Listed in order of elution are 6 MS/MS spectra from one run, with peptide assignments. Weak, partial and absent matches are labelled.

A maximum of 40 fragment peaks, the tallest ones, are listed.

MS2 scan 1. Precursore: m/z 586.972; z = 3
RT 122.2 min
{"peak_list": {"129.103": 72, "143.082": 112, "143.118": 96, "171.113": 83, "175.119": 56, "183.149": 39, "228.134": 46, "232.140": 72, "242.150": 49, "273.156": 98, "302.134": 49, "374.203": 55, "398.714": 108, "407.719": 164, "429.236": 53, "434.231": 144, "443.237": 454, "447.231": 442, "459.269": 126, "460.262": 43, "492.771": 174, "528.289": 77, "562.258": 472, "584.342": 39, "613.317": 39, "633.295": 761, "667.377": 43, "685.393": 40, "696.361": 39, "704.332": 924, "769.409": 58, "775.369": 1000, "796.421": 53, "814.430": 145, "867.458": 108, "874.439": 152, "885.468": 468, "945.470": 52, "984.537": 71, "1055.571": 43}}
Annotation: 143.082: AA internal, 143.118: AV-CO internal, 171.113: AV internal, 175.119: y1, 232.140: y2, 242.150: AVA internal, 273.156: b2, 302.134: TEA internal, 374.203: b3, 398.714: b7-H2O²⁺, 407.719: b7²⁺, 434.231: b8-H2O²⁺, 443.237: b8²⁺, 447.231: y4, 492.771: b9²⁺, 528.289: b10²⁺, 562.258: y5, 584.342: b5, 633.295: y6, 667.377: b6-H2O, 685.393: b6, 704.332: y7, 775.369: y8, 796.421: b7-H2O, 814.430: b7, 867.458: b8-H2O, 874.439: y9, 885.468: b8, 945.470: y10, 984.537: b9, 1055.571: b10
Call: SK[Carbamidomethyl]TPLTEAVAAADSQGR 45% / [Carbamidomethyl]-SKTPLTEAVAAADSQGR 20%
The peaks do not settle the modification site.

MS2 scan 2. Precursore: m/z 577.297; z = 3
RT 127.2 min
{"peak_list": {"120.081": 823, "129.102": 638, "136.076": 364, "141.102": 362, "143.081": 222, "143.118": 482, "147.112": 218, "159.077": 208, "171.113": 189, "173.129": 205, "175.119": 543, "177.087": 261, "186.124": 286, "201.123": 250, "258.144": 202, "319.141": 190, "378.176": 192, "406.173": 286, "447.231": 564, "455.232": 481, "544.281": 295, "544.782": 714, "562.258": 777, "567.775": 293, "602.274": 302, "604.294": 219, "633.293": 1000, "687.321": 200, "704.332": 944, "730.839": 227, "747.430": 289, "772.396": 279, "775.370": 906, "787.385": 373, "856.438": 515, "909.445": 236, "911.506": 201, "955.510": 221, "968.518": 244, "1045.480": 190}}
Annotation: 175.119: y1, 447.231: y4, 562.258: y5, 633.293: y6, 704.332: y7, 775.370: y8, 856.438: b8, 955.510: b9
Call: S[Formyl]KTPLTEAVAAADSQGR 15% / SKTPLT[Formyl]EAVAAADSQGR 10% / SKT[Formyl]PLTEAVAAADSQGR 10%
The peaks do not settle the modification site.

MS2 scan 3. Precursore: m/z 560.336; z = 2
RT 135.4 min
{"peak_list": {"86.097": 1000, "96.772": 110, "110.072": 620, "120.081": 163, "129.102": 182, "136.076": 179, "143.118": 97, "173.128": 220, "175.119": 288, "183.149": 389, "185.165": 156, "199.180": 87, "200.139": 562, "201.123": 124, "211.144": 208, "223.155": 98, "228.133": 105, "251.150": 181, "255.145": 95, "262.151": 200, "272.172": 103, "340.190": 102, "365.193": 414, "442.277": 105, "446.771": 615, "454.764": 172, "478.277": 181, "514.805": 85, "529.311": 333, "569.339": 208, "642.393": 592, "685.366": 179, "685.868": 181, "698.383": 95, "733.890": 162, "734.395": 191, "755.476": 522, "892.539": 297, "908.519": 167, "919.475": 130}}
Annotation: 86.097: imm(L/I), 110.072: imm(H), 173.128: LS-CO internal, 175.119: y1, 183.149: LP-CO internal, 200.139: a2, 201.123: LS internal, 211.144: LP internal, 223.155: LH-CO internal, 228.133: b2, 251.150: LH internal, 255.145: y2-NH3, 272.172: y2, 365.193: b3, 442.277: y4, 446.771: y8²⁺, 478.277: b4, 529.311: y5, 642.393: y6, 755.476: y7, 892.539: y8
Call: [Carbamidomethyl]-GLHLLSGLPR 70%

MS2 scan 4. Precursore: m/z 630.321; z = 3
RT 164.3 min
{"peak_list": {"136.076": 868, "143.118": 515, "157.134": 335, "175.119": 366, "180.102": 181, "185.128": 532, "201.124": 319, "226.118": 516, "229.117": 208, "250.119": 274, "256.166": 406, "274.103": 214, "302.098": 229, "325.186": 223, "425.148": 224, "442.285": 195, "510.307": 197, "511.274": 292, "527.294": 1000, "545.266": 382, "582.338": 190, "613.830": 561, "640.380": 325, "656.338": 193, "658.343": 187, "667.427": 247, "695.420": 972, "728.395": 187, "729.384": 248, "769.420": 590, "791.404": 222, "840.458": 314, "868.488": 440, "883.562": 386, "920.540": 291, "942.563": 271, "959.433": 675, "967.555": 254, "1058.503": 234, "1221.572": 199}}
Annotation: 136.076: imm(Y), 157.134: a2, 175.119: y1, 185.128: b2, 256.166: b3, 302.098: N[Deamidated]DA internal, 511.274: y5, 658.343: y6, 729.384: y7, 959.433: y9, 1058.503: y10, 1221.572: y11
Call: LAALAEVYVN[Deamidated]DAFGAAHR 95%
Formula: C85H129N23O26; Bond coverage: 9 of 17

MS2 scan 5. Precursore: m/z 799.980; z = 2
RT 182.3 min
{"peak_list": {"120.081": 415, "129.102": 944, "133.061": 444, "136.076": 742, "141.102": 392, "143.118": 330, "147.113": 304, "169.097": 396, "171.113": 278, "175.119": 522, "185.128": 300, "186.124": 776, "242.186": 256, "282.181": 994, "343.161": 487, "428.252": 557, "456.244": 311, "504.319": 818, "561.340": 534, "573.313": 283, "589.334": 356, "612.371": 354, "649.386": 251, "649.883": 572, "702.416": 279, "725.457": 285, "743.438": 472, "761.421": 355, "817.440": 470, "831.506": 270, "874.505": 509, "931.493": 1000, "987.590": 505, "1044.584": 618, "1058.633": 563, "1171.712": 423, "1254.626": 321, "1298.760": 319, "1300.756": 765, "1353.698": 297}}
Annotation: 120.081: imm(F), 129.102: y1-H2O, 143.118: a1, 147.113: y1, 171.113: b1, 242.186: y2-H2O, 282.181: b2-NH3, 428.252: b3, 504.319: y4, 612.371: b5, 725.457: b6, 761.421: y6, 874.505: y7, 987.590: y8, 1058.633: y9, 1171.712: y10, 1300.756: y11
Call: [Carbamidomethyl]-LKELALLEQPFIK 60% / LK[Carbamidomethyl]ELALLEQPFIK 10%
The peaks do not settle the modification site.

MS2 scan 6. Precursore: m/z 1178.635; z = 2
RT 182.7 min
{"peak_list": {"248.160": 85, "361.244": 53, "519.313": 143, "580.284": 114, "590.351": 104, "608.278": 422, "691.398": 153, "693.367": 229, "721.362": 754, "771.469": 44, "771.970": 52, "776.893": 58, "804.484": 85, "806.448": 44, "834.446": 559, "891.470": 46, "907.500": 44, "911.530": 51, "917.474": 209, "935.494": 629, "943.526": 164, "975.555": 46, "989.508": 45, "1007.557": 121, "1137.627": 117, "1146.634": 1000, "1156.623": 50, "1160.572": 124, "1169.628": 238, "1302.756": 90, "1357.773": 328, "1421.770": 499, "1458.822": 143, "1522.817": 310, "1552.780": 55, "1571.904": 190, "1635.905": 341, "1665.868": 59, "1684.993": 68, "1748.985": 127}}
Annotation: no assignments
Call: none found

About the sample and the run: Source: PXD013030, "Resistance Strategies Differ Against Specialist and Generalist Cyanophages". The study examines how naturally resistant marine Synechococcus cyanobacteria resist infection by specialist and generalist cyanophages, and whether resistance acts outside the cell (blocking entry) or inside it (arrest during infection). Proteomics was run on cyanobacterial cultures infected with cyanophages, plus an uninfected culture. Recorded for this sample: organism: Synechococcus; treatment: cyanophage infection. Protease for the digest: trypsin. Fragmentation was carried out by HCD, with Q Exactive as the instrument.